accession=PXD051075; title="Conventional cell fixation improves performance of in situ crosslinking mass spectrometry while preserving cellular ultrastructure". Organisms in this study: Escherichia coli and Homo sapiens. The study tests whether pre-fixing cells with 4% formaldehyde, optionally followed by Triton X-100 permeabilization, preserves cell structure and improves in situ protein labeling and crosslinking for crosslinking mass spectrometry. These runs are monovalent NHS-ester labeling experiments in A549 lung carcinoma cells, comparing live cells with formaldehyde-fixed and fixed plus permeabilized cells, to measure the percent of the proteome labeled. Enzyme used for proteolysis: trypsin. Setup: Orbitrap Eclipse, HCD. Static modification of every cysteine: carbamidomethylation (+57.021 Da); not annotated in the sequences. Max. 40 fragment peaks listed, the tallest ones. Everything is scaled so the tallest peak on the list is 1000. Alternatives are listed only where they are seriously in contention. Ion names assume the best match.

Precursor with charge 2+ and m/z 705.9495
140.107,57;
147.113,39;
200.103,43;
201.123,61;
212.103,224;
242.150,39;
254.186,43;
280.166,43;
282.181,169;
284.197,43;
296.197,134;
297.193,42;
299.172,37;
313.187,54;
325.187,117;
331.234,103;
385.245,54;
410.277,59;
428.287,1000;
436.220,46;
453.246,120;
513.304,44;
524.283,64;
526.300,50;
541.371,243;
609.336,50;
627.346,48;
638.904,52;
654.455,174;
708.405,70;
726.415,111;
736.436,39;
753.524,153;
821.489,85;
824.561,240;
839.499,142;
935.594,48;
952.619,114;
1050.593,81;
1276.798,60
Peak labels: -
Best match: no peptide assigned